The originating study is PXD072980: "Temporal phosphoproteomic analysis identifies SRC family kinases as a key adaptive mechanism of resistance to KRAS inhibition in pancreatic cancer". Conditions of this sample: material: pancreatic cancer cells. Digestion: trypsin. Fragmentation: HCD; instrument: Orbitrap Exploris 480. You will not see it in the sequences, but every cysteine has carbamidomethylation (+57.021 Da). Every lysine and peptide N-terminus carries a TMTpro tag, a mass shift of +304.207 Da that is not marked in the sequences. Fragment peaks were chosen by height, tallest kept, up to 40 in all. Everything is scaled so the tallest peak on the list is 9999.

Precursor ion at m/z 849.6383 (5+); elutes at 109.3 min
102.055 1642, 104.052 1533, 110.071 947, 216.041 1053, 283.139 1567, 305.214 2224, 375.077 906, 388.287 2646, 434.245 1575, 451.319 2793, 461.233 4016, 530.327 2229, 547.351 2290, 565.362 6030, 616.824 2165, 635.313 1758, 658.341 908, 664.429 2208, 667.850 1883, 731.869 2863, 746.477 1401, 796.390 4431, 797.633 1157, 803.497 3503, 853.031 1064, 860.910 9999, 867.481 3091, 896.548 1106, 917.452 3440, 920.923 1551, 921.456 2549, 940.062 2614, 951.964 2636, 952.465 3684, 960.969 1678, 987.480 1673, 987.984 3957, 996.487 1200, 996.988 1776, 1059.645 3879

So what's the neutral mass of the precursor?
Mass (neutral) 4243.155 Da, computed as (m/z − 1.00728) × 5.

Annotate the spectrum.
451.319 -> y1, 565.362 -> y2, 664.429 -> y3, 1059.645 -> y7, 530.327 -> y7++, 746.477 -> y8++, 803.497 -> y9++, 853.031 -> y10++, 896.548 -> y11++, 940.062 -> y12++, 921.456 -> b5, 461.233 -> b5++, 616.824 -> b8++, 731.869 -> b10++, 796.390 -> b11++, 860.910 -> b12++, 917.452 -> b13++, 960.969 -> b14++, 996.487 -> b15++, 547.351 -> y2-H2O, 658.341 -> b9-H2O++, 951.964 -> b14-H2O++, 987.480 -> b15-H2O++, 283.139 -> int(PGQ), 375.077 -> int(MY(ph)), 102.055 -> immonium E, 104.052 -> immonium M, 216.041 -> immonium Y(ph), 305.214 -> whole tag, 952.465 -> b14-H2O++ isotope, 996.988 -> b15++ isotope

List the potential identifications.
SREEDPTLTEEEISAMY(ph)SSVNKPGQLVNK 95%